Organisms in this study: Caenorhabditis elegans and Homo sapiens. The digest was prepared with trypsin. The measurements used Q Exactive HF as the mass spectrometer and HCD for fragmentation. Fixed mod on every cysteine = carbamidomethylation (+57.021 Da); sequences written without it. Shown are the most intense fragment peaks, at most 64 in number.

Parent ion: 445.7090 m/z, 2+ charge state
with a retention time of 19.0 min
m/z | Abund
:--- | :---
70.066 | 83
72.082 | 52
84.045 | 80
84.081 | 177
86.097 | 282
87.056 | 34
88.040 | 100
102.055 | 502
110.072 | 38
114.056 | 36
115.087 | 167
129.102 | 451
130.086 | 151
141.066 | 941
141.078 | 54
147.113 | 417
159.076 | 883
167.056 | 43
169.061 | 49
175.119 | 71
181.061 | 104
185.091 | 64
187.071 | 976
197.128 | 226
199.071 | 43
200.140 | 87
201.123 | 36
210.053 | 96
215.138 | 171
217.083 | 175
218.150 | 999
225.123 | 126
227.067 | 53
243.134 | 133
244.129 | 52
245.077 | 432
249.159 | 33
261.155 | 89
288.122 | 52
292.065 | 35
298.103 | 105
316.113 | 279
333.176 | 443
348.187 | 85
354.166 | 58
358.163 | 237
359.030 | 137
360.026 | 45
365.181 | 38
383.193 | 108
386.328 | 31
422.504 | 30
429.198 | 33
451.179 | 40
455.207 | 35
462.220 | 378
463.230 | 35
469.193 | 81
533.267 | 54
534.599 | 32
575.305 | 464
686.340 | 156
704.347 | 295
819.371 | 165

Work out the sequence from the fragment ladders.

Precursor m/z = 445.7090, charge = 2+, neutral mass = 889.403 Da.

y ions, from the C-terminus, starting at water plus a proton (19.018):
y1 147.113: +128.095 = K
y2 218.150: +71.037 = A
y3 333.176: +115.026 = D
y4 462.220: +129.044 = E
y5 575.305: +113.085 = L/I
y6 704.347: +129.042 = E
y7 819.371: +115.024 = D
What remains between the final y ion and the whole peptide (MH+)? 71.04 = A

Reading from the N-terminal end, the b series starts at a proton (1.007):
b(n) 187.071: +186.064 = a gap that could be W, or A + D, or E + G
b(n) 316.113: +129.042 = E
b(n) 429.198: +113.085 = L/I

Match = ADELEDAK, mass (calc.) = 889.403 Da. These steps cannot tell L from I.

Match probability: 99%
Interpreted peaks:
84.05 Imm-E-H2O
84.08 Imm-K-NH3
86.10 Imm-L/I
88.04 Imm-D
102.06 Imm-E
129.10 y1-H2O
130.09 y1-NH3
147.11 y1
159.08 a2
169.06 b2-H2O
187.07 b2
200.14 y2-H2O
201.12 y2-NH3
215.14 int(EL-CO)
217.08 int(DE-CO)
218.15 y2
225.12 int(EL-H2O)
227.07 int(DE-H2O)
243.13 int(EL)
245.08 int(DE)
288.12 a3
298.10 b3-H2O
316.11 b3
333.18 y3
358.16 int(DEL)
429.20 b4
462.22 y4
575.31 y5
686.34 y6-H2O
704.35 y6
819.37 y7